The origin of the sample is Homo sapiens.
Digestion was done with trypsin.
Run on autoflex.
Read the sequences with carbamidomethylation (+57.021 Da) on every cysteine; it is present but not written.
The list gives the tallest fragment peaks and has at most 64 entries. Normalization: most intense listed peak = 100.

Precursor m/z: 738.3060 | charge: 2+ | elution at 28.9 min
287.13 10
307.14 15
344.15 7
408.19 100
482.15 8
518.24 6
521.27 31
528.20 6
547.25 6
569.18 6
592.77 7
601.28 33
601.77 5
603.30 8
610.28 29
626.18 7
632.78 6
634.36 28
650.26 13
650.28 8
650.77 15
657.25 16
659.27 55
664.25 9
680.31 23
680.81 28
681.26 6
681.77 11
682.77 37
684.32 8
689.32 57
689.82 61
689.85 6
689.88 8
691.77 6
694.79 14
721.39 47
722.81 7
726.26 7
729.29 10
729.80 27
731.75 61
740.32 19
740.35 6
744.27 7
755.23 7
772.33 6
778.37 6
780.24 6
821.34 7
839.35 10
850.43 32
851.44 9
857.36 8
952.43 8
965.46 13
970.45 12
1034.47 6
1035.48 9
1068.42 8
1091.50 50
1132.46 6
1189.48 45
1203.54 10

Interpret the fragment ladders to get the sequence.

The precursor ion at m/z 738.3060 carries charge 2+, so its neutral mass is 1474.597 Da.

Beginning at water plus a proton (19.018), read the y ions from the C-terminus:
y2 307.14: +288.12 = a gap consistent with C(+57.02) + K
y3 408.19: +101.05 = T
y4 521.27: +113.08 = L/I
y5 634.36: +113.09 = L/I
y6 721.39: +87.03 = S
y7 850.43: +129.04 = E
y8 965.46: +115.03 = D
y9 1132.46: +167.00 = S(+79.97)
y10 1189.48: +57.02 = G
Remainder from the last y ion to MH+: 286.12 = residues not identified by this step

b series | from N-terminus | start H+ (1.007):
b ion 287.13: +286.12 = residues not identified by this step
b ion 344.15: +57.02 = G
b ion 626.18: +282.03 = residues not identified by this step
b ion 755.23: +129.05 = E
b ion 1068.42: +313.19 = residues not identified by this step
The gap from the last b ion to the whole peptide (MH+, less water) is 389.17, which corresponds to residues not identified by this step

These steps get as far as {286.12}GS(ph)DESLLT{288.12}, leaving the gaps open. I and L are not distinguished.

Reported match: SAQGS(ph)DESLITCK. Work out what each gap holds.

SAQ accounts for the 286.12 gap (calc. 286.128).
C(cam)K accounts for the 288.12 gap (calc. 288.126).
The whole peptide comes to 1474.601 Da, against 1474.597 measured.

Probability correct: 99%
Identified fragments: 307.14 [y2+]; 408.19 [y3+]; 521.27 [y4+]; 634.36 [y5+]; 721.39 [y6+]; 850.43 [y7+]; 965.46 [y8+]; 1132.46 [y9+]; 1189.48 [y10+]; 659.27 [y11++]; 694.79 [y12++]; 287.13 [b3+]; 344.15 [b4+]; 626.18 [b6+]; 755.23 [b7+]; 1068.42 [b10+]; 1034.47 [y9-H3PO4+]; 1091.50 [y10-H3PO4+]; 610.28 [y11-H3PO4++]; 650.26 [y11-H2O++]; 528.20 [b6-H3PO4+]; 657.25 [b7-H3PO4+]; 744.27 [b8-H3PO4+]; 857.36 [b9-H3PO4+]; 970.45 [b10-H3PO4+]; 689.32 [precursor-H3PO4++]; 729.29 [precursor-H2O++]; 729.80 [precursor-NH3++]; 689.82 [precursor-H3PO4++ isotope]